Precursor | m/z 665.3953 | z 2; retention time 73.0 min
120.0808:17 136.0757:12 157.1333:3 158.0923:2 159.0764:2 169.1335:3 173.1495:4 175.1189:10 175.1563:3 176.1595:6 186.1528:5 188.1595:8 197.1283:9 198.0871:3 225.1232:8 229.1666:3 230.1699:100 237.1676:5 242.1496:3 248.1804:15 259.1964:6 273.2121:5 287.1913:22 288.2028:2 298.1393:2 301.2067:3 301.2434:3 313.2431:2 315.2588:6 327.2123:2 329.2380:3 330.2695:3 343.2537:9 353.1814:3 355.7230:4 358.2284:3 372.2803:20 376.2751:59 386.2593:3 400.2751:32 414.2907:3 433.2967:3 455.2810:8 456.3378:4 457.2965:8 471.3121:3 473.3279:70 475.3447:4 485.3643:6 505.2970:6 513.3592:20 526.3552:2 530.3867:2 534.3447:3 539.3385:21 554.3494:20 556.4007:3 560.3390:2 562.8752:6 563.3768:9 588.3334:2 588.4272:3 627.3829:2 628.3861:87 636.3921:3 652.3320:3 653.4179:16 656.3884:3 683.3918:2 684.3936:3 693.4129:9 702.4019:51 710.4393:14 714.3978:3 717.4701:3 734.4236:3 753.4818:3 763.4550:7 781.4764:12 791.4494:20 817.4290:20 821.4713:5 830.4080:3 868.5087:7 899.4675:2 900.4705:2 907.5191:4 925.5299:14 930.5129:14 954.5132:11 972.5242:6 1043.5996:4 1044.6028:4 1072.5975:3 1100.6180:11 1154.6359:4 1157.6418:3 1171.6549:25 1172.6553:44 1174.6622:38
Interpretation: [TMT6plex]-GLLDYYK[TMT6plex] (near certain, 99%)
Error: +1.1 ppm; Intensity explained: 48%; Bonds covered: 6 of 6; Measured neutral mass: 1328.776 Da
Annotated peaks: 136.0757 -> immonium Y | 230.1699 -> cleaved tag | 259.1964 -> a1 | 287.1913 -> b1 | 372.2803 -> a2 | 376.2751 -> y1 | 400.2751 -> b2 | 485.3643 -> a3 | 513.3592 -> b3 | 539.3385 -> y2 | 628.3861 -> b4 | 656.3884 -> prec-H2O++ | 684.3936 -> y3-H2O | 702.4019 -> y3 | 763.4550 -> a5 | 791.4494 -> b5 | 817.4290 -> y4 | 930.5129 -> y5 | 954.5132 -> b6 | 1043.5996 -> y6 | 1044.6028 -> y6 isotope

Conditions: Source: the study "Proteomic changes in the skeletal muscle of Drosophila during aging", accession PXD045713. Species: Drosophila melanogaster. Digestion of the proteins employed trypsin. The spectra come from Orbitrap Fusion, and fragmentation was by HCD.